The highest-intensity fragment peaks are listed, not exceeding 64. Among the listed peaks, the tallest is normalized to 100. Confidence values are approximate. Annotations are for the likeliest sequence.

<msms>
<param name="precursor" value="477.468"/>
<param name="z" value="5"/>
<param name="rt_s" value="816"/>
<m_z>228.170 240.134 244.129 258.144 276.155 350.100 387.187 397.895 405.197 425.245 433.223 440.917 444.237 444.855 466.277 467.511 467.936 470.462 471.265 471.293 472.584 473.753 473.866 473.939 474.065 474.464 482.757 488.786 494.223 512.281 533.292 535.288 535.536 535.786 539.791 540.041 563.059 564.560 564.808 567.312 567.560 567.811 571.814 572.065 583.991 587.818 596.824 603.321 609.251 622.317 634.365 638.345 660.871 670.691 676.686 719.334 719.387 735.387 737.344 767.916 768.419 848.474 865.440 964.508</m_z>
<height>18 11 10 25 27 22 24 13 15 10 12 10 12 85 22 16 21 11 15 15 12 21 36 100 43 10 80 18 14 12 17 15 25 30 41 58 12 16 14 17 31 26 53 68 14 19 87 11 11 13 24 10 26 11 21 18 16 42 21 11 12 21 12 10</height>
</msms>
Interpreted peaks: b2 = 228.170, int KD = 244.129, y2-H2O = 258.144, y2 = 276.155, y3-H2O = 387.187, b10^3 = 397.895, y3 = 405.197, b7^2 = 425.245, y11^3 = 440.917, b4 = 471.293, b8-H2O^2 = 473.753, precursor-H2O^5 = 473.866, y12^3 = 473.939, precursor-NH3^5 = 474.065, b8^2 = 482.757, y8^2 = 488.786, int KDYS = 494.223, y13^3 = 512.281, y4 = 533.292, int KKDY = 535.288, b15^3 = 583.991, y10^2 = 596.824, y16^3 = 638.345, y11^2 = 660.871, y17^3 = 676.686, y18^3 = 719.387, y6 = 735.387, y13^2 = 767.916, b13^2 = 768.419, y7 = 848.474, b8 = 964.508
Ranking:
* VKKDYSKDVKSEKLTTKEEK (99%)
PTMs: none
Formula: C104H179N27O36
Calculated mass: 2382.3006 Da
Matched intensity: 50%
Protein: E3 ubiquitin-protein ligase RBBP6 (RBBP6, Q7Z6E9)
Residues: 1110-1129
Residues the ladder does not order: V1-K2, Y5-K7, S11-E12, E19-K20

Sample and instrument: Derived from Homo sapiens. Recorded for this sample: strain: HEK293T; material: cells. For digestion, trypsin was used. Peptide fragmentation: HCD.